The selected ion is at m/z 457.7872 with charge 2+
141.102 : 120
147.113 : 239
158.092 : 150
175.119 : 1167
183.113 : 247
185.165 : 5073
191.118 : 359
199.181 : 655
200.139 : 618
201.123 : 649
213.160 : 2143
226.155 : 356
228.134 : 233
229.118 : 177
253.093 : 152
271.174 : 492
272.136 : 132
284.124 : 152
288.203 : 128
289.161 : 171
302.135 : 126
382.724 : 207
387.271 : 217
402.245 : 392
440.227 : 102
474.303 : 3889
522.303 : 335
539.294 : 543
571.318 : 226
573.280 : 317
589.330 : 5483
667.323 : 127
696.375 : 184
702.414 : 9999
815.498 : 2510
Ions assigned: y1-NH3 (158.09), y1 (175.12), a2 (185.17), int(ID-CO) (201.12), b2 (213.16), int(ID) (229.12), y2-NH3 (271.17), int(DSV-H2O) (284.12), y2 (288.20), int(DSV) (302.14), y3 (387.27), y4 (474.30), y5-H2O (571.32), y5 (589.33), y6 (702.41), y7 (815.50)
Proposed sequence: VLIDSVLR
Confidence: 99%
Mods: none; Chemical formula: C41H75N11O12; Monoisotopic mass: 913.5597 Da; Precursor error: +0.2 ppm; Backbone bonds with an ion: 7 of 7; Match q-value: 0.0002; Protein: ATP-dependent RNA helicase DHX29 (Dhx29, Q6PGC1); Species: Mus musculus; Neutral mass: 913.560 Da; Residues the ladder does not order: none

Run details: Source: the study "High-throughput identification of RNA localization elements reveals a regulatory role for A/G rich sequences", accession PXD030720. The sample derives from Mus musculus. The study identifies RNA sequence elements in mouse 3′ UTRs that direct transcripts to neurites, using a massively parallel reporter assay in neuronal cell lines. Proteins binding the identified localization elements were found by pull-down with desthiobiotinylated RNA probes from lysates of differentiated CAD or N2a cells, followed by LC-MS/MS. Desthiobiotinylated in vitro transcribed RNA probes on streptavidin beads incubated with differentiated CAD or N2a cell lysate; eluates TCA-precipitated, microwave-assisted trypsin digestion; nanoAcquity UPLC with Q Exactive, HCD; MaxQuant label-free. The protease used was trypsin. Instrument | Q Exactive HF. The software merged each recognised isotope cluster into one peak at charge 1.